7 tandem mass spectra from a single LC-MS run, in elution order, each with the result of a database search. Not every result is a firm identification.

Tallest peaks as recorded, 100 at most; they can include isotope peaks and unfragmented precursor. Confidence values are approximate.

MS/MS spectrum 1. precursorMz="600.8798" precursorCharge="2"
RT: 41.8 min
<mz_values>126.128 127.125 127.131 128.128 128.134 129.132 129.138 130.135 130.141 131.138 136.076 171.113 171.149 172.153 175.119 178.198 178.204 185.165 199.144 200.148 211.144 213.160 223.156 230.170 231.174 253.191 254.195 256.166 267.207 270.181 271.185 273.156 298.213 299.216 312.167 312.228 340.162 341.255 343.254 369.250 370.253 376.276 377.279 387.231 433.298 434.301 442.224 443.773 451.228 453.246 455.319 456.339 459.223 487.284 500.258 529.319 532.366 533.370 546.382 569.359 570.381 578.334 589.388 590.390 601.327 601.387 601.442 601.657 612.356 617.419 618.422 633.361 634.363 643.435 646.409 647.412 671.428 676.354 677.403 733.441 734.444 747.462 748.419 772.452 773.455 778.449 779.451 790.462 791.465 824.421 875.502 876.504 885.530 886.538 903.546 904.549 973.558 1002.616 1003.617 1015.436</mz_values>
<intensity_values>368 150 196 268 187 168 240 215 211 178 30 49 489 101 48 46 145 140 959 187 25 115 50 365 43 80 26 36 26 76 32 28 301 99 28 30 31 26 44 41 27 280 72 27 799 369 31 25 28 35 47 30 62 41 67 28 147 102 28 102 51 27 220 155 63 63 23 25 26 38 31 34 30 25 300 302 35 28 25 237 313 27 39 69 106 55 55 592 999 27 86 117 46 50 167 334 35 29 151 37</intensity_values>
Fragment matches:
m/z 376.276: y(1) +K(+229.16)
m/z 433.298: y(2) +G
m/z 532.366: y(3) +V
m/z 589.388: y(4) +G
m/z 646.409: y(5) +G
m/z 733.441: y(6) +S
m/z 790.462: y(7) +G
m/z 903.546: y(8) +L
m/z 1002.616: y(9) +V
m/z 199.144: b(2) +VV
m/z 298.213: b(3) +V
m/z 772.452: y(7)-H2O
m/z 885.530: y(8)-H2O
m/z 171.149: a(2)
m/z 171.113: int. LG
m/z 185.165: int. VL-CO
m/z 213.160: int. VL
m/z 270.181: int. VLG
m/z 312.228: int. VVL
m/z 369.250: int. VVLG
m/z 230.170: tag ion
m/z 126.128: tag reporter
m/z 127.125: tag reporter
m/z 127.131: tag reporter
m/z 128.128: tag reporter
m/z 128.134: tag reporter
m/z 129.132: tag reporter
m/z 129.138: tag reporter
m/z 130.135: tag reporter
m/z 130.141: tag reporter
m/z 131.138: tag reporter
m/z 172.153: a(2) iso1
m/z 200.148: b(2) iso1
m/z 231.174: tag ion iso1
m/z 271.185: int. VLG iso1
m/z 299.216: b(3) iso1
m/z 377.279: y(1) iso1
m/z 434.301: y(2) iso1
m/z 533.370: y(3) iso1
m/z 590.390: y(4) iso1
m/z 886.538: y(8)-H2O iso1
Top candidate: VVVLGSGGVGK(+229.16) (prob. 99%)
Modifications: a TMT 6/10/11-plex tag on K11 | Share of listed intensity explained: 66% | Observed mass: 1199.745 Da | Residues whose order the peaks leave open: none

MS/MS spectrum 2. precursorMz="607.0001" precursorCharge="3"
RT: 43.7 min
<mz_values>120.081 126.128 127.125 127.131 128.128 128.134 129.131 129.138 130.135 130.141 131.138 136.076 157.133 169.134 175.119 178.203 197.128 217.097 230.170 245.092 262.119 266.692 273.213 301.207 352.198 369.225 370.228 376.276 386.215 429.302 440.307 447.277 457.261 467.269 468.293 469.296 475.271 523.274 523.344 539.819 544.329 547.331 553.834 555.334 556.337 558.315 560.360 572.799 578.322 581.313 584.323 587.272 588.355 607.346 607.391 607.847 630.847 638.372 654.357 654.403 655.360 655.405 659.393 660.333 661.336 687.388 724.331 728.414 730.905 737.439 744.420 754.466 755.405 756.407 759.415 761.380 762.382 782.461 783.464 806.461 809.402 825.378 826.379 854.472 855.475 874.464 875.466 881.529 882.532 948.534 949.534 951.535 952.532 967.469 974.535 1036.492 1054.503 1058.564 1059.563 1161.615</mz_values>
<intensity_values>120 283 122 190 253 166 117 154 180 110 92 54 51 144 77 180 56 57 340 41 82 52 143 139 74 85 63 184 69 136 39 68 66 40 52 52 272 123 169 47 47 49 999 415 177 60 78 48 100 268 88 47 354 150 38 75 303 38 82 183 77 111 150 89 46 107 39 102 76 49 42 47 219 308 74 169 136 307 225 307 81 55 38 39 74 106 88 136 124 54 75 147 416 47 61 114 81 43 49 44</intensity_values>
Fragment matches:
m/z 175.119: y(1) +R
m/z 587.272: y(4) +HM(+15.99)Q
m/z 724.331: y(5) +H
m/z 825.378: y(6) +T
m/z 440.307: b(2) +(+229.16)-PI
m/z 555.334: b(3) +D
m/z 654.403: b(4) +V
m/z 782.461: b(5) +Q
m/z 881.529: b(6) +V
m/z 386.215: y(3)-CH4SO
m/z 217.097: y(3)-NH3 2+
m/z 523.274: y(4)-CH4SO
m/z 660.333: y(5)-CH4SO
m/z 761.380: y(6)-CH4SO
m/z 874.464: y(7)-CH4SO
m/z 754.466: a(5)
m/z 230.170: tag ion
m/z 126.128: tag reporter
m/z 127.125: tag reporter
m/z 127.131: tag reporter
m/z 128.128: tag reporter
m/z 128.134: tag reporter
m/z 129.131: tag reporter
m/z 129.138: tag reporter
m/z 130.135: tag reporter
m/z 130.141: tag reporter
m/z 131.138: tag reporter
m/z 556.337: b(3) iso1
m/z 655.405: b(4) iso1
m/z 661.336: y(5)-CH4SO iso1
m/z 762.382: y(6)-CH4SO iso1
m/z 783.464: b(5) iso1
m/z 826.379: y(6) iso1
m/z 875.466: y(7)-CH4SO iso1
m/z 882.532: b(6) iso1
Top candidate: (+229.16)-PIDVQVITHHM(+15.99)QR (prob. 90%)
Modifications: a TMT 6/10/11-plex tag on the N-terminus and oxidation on M11 | Share of listed intensity explained: 38% | Protein: Actin-related protein 3 (Actr3, Q99JY9) | Species: Mus musculus | Observed mass: 1817.978 Da | Residues whose order the peaks leave open: P1-I2, H10-Q12

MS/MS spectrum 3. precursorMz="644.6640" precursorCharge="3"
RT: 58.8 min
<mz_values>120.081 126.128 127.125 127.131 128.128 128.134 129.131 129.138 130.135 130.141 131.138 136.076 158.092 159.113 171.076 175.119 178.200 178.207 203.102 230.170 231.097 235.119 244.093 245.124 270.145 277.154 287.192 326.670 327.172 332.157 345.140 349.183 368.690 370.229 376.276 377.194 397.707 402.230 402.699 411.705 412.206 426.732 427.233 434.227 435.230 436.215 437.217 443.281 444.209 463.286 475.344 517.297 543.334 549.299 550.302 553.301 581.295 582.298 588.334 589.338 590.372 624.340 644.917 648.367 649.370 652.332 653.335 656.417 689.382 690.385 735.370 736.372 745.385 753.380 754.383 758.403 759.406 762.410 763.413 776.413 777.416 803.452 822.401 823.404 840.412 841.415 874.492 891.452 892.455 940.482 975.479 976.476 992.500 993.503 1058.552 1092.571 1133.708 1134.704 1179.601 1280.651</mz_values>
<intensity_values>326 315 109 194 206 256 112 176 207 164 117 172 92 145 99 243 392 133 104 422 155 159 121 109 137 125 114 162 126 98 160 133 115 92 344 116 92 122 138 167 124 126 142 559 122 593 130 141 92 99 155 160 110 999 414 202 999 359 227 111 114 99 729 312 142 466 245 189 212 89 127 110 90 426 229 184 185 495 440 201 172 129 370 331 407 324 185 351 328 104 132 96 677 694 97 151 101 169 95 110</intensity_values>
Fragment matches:
m/z 175.119: y(1) +R
m/z 349.183: y(3) +SS
m/z 436.215: y(4) +S
m/z 549.299: y(5) +L
m/z 648.367: y(6) +V
m/z 762.410: y(7) +N
m/z 891.452: y(8) +E
m/z 992.500: y(9) +T
m/z 287.192: b(1) +(+229.16)-G
m/z 434.227: b(2) +M(+15.99)
m/z 581.295: b(3) +F
m/z 652.332: b(4) +A
m/z 753.380: b(5) +T
m/z 840.412: b(6) +S
m/z 158.092: y(1)-NH3
m/z 245.124: y(2)-NH3
m/z 332.157: y(3)-NH3
m/z 745.385: y(7)-NH3
m/z 975.479: y(9)-NH3
m/z 370.229: b(2)-CH4SO
m/z 517.297: b(3)-CH4SO
m/z 588.334: b(4)-CH4SO
m/z 689.382: b(5)-CH4SO
m/z 735.370: b(5)-H2O
m/z 776.413: b(6)-CH4SO
m/z 822.401: b(6)-H2O
m/z 553.301: a(3)
m/z 624.340: a(4)
m/z 203.102: int. TE-CO
m/z 231.097: int. TE
m/z 244.093: int. EN
m/z 345.140: int. TEN
m/z 444.209: int. VTEN
m/z 120.081: imm(F)
m/z 230.170: tag ion
m/z 126.128: tag reporter
m/z 127.125: tag reporter
m/z 127.131: tag reporter
m/z 128.128: tag reporter
m/z 128.134: tag reporter
m/z 129.131: tag reporter
m/z 129.138: tag reporter
m/z 130.135: tag reporter
m/z 130.141: tag reporter
m/z 131.138: tag reporter
m/z 435.230: b(2) iso1
m/z 437.217: y(4) iso1
m/z 550.302: y(5) iso1
m/z 582.298: b(3) iso1
m/z 589.338: b(4)-CH4SO iso1
m/z 649.370: y(6) iso1
m/z 653.335: b(4) iso1
m/z 690.385: b(5)-CH4SO iso1
m/z 736.372: b(5)-H2O iso1
m/z 754.383: b(5) iso1
m/z 763.413: y(7) iso1
m/z 777.416: b(6)-CH4SO iso1
m/z 823.404: b(6)-H2O iso1
m/z 841.415: b(6) iso1
m/z 892.455: y(8) iso1
m/z 976.476: y(9)-NH3 iso1
m/z 993.503: y(9) iso1
Top candidate: (+229.16)-GM(+15.99)FATSVTENVLSSSR as its M+1 isotope (prob. 99%)
Modifications: a TMT 6/10/11-plex tag on the N-terminus and oxidation on M2 | Share of listed intensity explained: 73% | Protein: Glycerol-3-phosphate acyltransferase 1, mitochondrial (Gpam, Q61586) | Species: Mus musculus | Observed mass: 1930.970 Da (M+1 peak) | Residues whose order the peaks leave open: none

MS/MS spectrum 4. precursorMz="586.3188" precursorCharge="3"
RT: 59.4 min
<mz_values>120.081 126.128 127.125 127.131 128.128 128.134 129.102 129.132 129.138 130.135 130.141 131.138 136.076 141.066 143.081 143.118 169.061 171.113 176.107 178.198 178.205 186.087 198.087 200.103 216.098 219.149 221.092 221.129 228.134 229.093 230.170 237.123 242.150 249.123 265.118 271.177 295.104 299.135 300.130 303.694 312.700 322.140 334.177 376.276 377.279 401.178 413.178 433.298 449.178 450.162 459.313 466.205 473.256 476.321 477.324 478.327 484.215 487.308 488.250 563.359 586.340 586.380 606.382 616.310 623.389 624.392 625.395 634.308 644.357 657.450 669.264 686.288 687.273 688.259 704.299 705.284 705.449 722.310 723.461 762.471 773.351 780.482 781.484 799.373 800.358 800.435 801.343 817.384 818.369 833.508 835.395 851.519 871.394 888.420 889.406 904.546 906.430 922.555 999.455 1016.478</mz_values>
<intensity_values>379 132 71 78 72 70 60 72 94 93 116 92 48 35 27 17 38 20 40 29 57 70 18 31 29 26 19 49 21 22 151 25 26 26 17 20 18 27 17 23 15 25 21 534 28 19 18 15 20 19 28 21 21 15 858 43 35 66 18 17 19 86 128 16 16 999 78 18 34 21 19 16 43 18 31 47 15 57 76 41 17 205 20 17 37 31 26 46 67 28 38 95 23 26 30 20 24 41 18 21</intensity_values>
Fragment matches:
m/z 376.276: y(1) +K(+229.16)
m/z 477.324: y(2) +T
m/z 624.392: y(3) +F
m/z 312.700: y(3) 2+
m/z 723.461: y(4) +V
m/z 780.482: y(5) +G
m/z 851.519: y(6) +A
m/z 922.555: y(7) +A
m/z 186.087: b(2) +AN
m/z 300.130: b(3) +N
m/z 401.178: b(4) +T
m/z 722.310: b(7) +TYG
m/z 835.395: b(8) +L
m/z 906.430: b(9) +A
m/z 459.313: y(2)-H2O
m/z 606.382: y(3)-H2O
m/z 303.694: y(3)-H2O 2+
m/z 705.449: y(4)-H2O
m/z 762.471: y(5)-H2O
m/z 833.508: y(6)-H2O
m/z 904.546: y(7)-H2O
m/z 169.061: b(2)-NH3
m/z 484.215: b(5)-H2O
m/z 704.299: b(7)-H2O
m/z 705.284: b(7)-NH3
m/z 817.384: b(8)-H2O
m/z 818.369: b(8)-NH3
m/z 888.420: b(9)-H2O
m/z 889.406: b(9)-NH3
m/z 1016.478: b(11)-H2O
m/z 143.081: int. AA
m/z 143.118: int. GL-CO
m/z 171.113: int. GL
m/z 198.087: int. NT-H2O
m/z 200.103: int. AAG
m/z 216.098: int. NT
m/z 221.092: int. YG
m/z 221.129: int. FT-CO
m/z 228.134: int. AGV
m/z 229.093: int. NN
m/z 237.123: int. TY-CO
m/z 242.150: int. GLA
m/z 249.123: int. FT
m/z 265.118: int. TY
m/z 322.140: int. TYG
m/z 334.177: int. YGL
m/z 120.081: imm(F)
m/z 136.076: imm(Y)
m/z 230.170: tag ion
m/z 126.128: tag reporter
m/z 127.125: tag reporter
m/z 127.131: tag reporter
m/z 128.128: tag reporter
m/z 128.134: tag reporter
m/z 129.132: tag reporter
m/z 129.138: tag reporter
m/z 130.135: tag reporter
m/z 130.141: tag reporter
m/z 131.138: tag reporter
m/z 377.279: y(1) iso1
m/z 478.327: y(2) iso1
m/z 625.395: y(3) iso1
m/z 781.484: y(5) iso1
Top candidate: ANNTTYGLAAGVFTK(+229.16) (prob. 99%)
Modifications: a TMT 6/10/11-plex tag on K15 | Share of listed intensity explained: 85% | Protein: Aldehyde dehydrogenase, cytosolic 1 (Aldh1a7, O35945) | Species: Mus musculus | Observed mass: 1755.935 Da | Residues whose order the peaks leave open: A1-N2, T5-G7

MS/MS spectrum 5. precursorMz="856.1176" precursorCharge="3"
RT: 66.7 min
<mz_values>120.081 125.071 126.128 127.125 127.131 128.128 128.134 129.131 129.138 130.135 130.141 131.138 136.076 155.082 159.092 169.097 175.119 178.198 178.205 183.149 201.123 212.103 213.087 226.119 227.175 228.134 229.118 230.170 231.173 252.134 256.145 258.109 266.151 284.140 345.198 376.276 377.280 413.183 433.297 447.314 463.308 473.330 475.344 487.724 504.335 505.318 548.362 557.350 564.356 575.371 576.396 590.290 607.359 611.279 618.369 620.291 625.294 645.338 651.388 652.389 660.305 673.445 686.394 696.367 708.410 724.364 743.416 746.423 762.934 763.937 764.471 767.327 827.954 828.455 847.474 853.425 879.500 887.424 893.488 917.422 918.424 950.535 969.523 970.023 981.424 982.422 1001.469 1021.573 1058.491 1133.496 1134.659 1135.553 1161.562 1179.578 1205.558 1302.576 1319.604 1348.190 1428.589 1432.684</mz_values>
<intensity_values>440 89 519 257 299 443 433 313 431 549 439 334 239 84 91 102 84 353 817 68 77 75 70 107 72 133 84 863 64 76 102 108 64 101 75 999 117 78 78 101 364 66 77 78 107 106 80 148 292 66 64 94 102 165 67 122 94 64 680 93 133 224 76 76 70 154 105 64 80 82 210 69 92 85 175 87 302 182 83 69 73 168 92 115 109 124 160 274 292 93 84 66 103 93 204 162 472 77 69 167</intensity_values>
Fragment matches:
m/z 376.276: y(1) +K(+229.16)
m/z 463.308: y(2) +S
m/z 564.356: y(3) +T
m/z 651.388: y(4) +S
m/z 764.471: y(5) +L
m/z 879.500: y(6) +D
m/z 950.535: y(7) +A
m/z 1021.573: y(8) +A
m/z 1134.659: y(9) +I
m/z 611.279: b(6)
m/z 724.364: b(7) +L
m/z 887.424: b(8) +Y
m/z 1001.469: b(9) +N
m/z 1058.491: b(10) +G
m/z 1205.558: b(11) +F
m/z 1319.604: b(12) +N
m/z 660.305: b(12) 2+
m/z 1432.684: b(13) +I
m/z 746.423: y(12)-NH3 2+
m/z 969.523: y(16)-H2O 2+
m/z 169.097: b(2)-H2O
m/z 1302.576: b(12)-NH3
m/z 696.367: a(7)
m/z 201.123: int. LS
m/z 227.175: int. II
m/z 228.134: int. NI
m/z 229.118: int. DL
m/z 258.109: int. AAD
m/z 120.081: imm(F)
m/z 136.076: imm(Y)
m/z 230.170: tag ion
m/z 126.128: tag reporter
m/z 127.125: tag reporter
m/z 127.131: tag reporter
m/z 128.128: tag reporter
m/z 128.134: tag reporter
m/z 129.131: tag reporter
m/z 129.138: tag reporter
m/z 130.135: tag reporter
m/z 130.141: tag reporter
m/z 131.138: tag reporter
m/z 231.173: tag ion iso1
m/z 377.280: y(1) iso1
m/z 652.389: y(4) iso1
m/z 970.023: y(16)-H2O 2+ iso1
Top candidate: VSTEGHLYNGFNIIAADLSTSK(+229.16) (prob. 99%)
Modifications: a TMT 6/10/11-plex tag on K22 | Share of listed intensity explained: 67% | Protein: Transport and Golgi organization 2 homolog (Tango2, P54797) | Species: Mus musculus | Observed mass: 2565.331 Da | Residues whose order the peaks leave open: V1-H6

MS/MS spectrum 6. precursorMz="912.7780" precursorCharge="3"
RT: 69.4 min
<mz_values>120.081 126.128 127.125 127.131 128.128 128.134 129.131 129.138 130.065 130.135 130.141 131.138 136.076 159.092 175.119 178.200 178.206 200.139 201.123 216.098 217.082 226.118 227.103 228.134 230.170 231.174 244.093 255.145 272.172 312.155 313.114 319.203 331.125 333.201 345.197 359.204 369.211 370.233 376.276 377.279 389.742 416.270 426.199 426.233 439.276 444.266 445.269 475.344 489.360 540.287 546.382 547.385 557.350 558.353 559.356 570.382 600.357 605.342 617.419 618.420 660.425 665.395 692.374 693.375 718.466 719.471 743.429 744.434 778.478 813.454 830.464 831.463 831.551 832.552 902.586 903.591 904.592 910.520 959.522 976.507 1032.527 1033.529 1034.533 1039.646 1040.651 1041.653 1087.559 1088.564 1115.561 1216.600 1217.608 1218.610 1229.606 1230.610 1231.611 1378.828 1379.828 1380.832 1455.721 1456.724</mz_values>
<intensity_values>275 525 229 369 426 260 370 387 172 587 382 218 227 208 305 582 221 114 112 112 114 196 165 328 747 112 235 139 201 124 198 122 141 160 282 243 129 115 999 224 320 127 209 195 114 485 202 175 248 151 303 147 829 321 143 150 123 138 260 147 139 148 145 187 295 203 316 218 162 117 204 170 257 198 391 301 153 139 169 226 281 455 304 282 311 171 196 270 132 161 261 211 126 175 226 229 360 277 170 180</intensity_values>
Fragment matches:
m/z 175.119: y(1) +R
m/z 272.172: y(2) +P
m/z 359.204: y(3) +S
m/z 605.342: y(5) +FV
m/z 692.374: y(6) +S
m/z 1032.527: y(9) +GPW
m/z 345.197: b(1) +(+229.16)-D
m/z 444.266: b(2) +V
m/z 557.350: b(3) +I
m/z 743.429: b(4) +W
m/z 830.464: b(5) +S
m/z 1087.559: b(7) +QE
m/z 1216.600: b(8) +E
m/z 255.145: y(2)-NH3
m/z 1115.561: y(10)-CH4SO
m/z 1229.606: y(11)-CH4SO
m/z 416.270: a(2)
m/z 120.081: imm(F)
m/z 159.092: imm(W)
m/z 230.170: tag ion
m/z 126.128: tag reporter
m/z 127.125: tag reporter
m/z 127.131: tag reporter
m/z 128.128: tag reporter
m/z 128.134: tag reporter
m/z 129.131: tag reporter
m/z 129.138: tag reporter
m/z 130.135: tag reporter
m/z 130.141: tag reporter
m/z 131.138: tag reporter
m/z 231.174: tag ion iso1
m/z 445.269: b(2) iso1
m/z 558.353: b(3) iso1
m/z 559.356: b(3) iso2
m/z 693.375: y(6) iso1
m/z 744.434: b(4) iso1
m/z 831.463: b(5) iso1
m/z 1033.529: y(9) iso1
m/z 1034.533: y(9) iso2
m/z 1088.564: b(7) iso1
m/z 1217.608: b(8) iso1
m/z 1218.610: b(8) iso2
m/z 1230.610: y(11)-CH4SO iso1
m/z 1231.611: y(11)-CH4SO iso2
Top candidate: (+229.16)-DVIWSQEEPQNM(+15.99)GPWSFVSPR as its M+2 isotope (prob. 98%)
Modifications: a TMT 6/10/11-plex tag on the N-terminus and oxidation on M12 | Share of listed intensity explained: 51% | Protein: 2-oxoadipate dehydrogenase complex component E1 (Dhtkd1, A2ATU0) | Species: Mus musculus | Observed mass: 2735.312 Da (M+2 peak) | Residues whose order the peaks leave open: Q6-E7, P9-M12, G13-W15, F17-V18

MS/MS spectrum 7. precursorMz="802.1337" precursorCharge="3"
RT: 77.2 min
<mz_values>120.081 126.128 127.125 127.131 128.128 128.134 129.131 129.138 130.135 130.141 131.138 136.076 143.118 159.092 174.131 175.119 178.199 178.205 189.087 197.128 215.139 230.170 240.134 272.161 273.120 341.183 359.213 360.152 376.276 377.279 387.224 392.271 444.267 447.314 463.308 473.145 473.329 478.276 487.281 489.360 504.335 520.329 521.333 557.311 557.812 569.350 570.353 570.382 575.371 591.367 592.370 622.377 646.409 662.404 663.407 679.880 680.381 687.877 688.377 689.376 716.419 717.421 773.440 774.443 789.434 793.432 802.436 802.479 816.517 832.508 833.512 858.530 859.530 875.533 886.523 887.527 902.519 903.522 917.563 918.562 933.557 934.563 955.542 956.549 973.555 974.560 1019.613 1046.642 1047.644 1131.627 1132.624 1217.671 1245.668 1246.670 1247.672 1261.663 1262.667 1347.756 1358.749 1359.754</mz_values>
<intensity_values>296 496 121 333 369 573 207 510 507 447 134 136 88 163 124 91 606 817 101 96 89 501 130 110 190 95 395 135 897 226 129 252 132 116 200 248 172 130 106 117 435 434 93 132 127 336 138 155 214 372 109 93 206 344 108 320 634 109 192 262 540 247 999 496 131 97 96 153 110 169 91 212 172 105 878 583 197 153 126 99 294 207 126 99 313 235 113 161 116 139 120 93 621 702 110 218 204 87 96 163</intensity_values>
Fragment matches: no ion series assigned
Top candidate: unidentified
Observed mass: 2403.379 Da

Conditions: In terms of species, the sample is from Mus musculus. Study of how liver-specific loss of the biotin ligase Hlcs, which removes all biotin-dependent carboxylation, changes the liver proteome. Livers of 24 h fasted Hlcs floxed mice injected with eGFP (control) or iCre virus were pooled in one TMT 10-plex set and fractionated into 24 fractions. Experimental condition: run type: fraction series; material: liver; genotype: Hlcs floxed; time: 24 h fasted; tmt mix: eGFP-injected control and iCre-injected Hlcs liver knockout; fraction: 4. Proteins were cut into peptides with trypsin. MS2 spectra: HCD, acquired on Orbitrap Fusion Lumos.